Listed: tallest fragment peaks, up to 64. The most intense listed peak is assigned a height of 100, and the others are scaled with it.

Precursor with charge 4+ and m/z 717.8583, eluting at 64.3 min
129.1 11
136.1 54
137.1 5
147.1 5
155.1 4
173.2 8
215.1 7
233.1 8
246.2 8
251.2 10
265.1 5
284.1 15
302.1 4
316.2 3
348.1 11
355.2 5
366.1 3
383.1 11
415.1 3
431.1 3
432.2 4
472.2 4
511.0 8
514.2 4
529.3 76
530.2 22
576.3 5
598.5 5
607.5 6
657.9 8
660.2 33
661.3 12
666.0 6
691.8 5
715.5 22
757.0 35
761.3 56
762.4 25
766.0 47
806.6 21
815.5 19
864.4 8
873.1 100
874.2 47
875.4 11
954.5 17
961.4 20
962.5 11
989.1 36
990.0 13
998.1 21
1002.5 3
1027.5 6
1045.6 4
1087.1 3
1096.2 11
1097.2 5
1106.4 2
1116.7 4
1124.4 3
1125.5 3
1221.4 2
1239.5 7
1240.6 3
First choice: KASQSQLFHSVTDTVDYSLTMPGEVK
How sure: secure
Other contenders: -
Theoretical neutral mass: 2867.4011 Da | Cleavages seen: 15 of 25 | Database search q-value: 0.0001 | Protein: Brefeldin A-inhibited guanine nucleotide-exchange protein 3 (Arfgef3, Q3UGY8) | Location: 1141-1166 | Species: Mus musculus | Neutral mass: 2867.404 Da
Fragment matches: y1 = 147.1; y2 = 246.2; y4 = 432.2; y5 = 529.3; y5++ = 265.1; y6 = 660.2; y7 = 761.3; y9 = 961.4; y10 = 1124.4; y11 = 1239.5; b9 = 1027.5; b9++ = 514.2; b11++ = 607.5; b12++ = 657.9; b13++ = 715.5; b14++ = 766.0; b15++ = 815.5; b16++ = 873.1; b17++ = 954.5; b18++ = 998.1; y1-H2O = 129.1; y10-H2O = 1106.4; y11-H2O = 1221.4; b14-H2O++ = 757.0; b15-H2O++ = 806.6; b19-H2O++ = 1045.6; b20-H2O++ = 1096.2; immonium Y = 136.1; y5 isotope = 530.2; y6 isotope = 661.3; y7 isotope = 762.4; y9 isotope = 962.5; y11 isotope = 1240.6

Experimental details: Species: Mus musculus. The protease here was trypsin. The peptide ions were fragmented by HCD; the mass spectrometer was Orbitrap Fusion. Fragment masses are of low resolution, good to about 0.5 m/z.